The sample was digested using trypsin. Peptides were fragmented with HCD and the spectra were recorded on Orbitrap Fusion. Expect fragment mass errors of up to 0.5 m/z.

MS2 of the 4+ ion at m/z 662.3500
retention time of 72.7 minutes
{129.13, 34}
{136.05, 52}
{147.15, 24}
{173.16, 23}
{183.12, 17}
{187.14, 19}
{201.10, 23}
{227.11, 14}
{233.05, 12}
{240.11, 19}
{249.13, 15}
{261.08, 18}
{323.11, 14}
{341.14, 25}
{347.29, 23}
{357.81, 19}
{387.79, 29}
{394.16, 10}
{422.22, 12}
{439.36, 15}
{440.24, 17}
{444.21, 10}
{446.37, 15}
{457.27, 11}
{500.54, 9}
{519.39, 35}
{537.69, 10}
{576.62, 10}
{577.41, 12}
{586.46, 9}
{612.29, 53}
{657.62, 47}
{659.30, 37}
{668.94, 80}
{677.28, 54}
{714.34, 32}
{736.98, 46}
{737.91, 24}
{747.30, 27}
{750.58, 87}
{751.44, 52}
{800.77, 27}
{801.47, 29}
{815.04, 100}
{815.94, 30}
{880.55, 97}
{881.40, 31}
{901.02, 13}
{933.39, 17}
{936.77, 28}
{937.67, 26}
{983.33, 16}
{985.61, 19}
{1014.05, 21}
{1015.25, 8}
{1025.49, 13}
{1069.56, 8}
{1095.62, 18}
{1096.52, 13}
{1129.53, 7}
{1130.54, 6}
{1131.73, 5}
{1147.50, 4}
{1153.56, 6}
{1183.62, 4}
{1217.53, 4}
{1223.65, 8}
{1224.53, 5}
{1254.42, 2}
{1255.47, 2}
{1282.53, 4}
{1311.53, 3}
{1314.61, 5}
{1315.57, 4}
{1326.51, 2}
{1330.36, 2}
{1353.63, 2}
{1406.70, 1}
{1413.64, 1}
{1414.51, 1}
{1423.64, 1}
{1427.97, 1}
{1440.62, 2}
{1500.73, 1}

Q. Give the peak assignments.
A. y1 +K at 147.15, y3 +SI at 347.29, y4 +V at 446.37, y9(2+) at 519.39, y11 +AD at 1223.65, y11(2+) at 612.29, y12(2+) +I at 668.94, y13(2+) +Y at 750.58, y14(2+) +E at 815.04, y15(2+) +M at 880.55, y17(2+) +PL at 985.61, y17(3+) at 657.62, y18(2+) +G at 1014.05, y19(2+) +Y at 1095.62, b4 at 457.27, b6 +YG at 677.28, b7(2+) +P at 387.79, b10 +LME at 1147.50, b12 +YI at 1423.64, b2-17 at 240.11, b3-17 at 341.14, b4-18 at 439.36, b4-17 at 440.24, b6-18 at 659.30, b10-18 at 1129.53, y1-18 or b2(2+) at 129.13, imm(Y) at 136.05, y11+i at 1224.53

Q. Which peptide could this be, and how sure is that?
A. QQTVYGPLMEYIADNRIHAVSIK (99%)

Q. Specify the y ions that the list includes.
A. y1, y3, y4, y9, y11, y12, y13, y14, y15, y17, y18 and y19.

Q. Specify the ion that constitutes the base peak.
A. The ion observed at m/z 815.04 is y14(2+). It represents the last 14 residues (EYIADNRIHAVSIK), charge 2+.

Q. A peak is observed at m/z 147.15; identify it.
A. m/z 147.15 = y1; the last residue (K), charge 1+.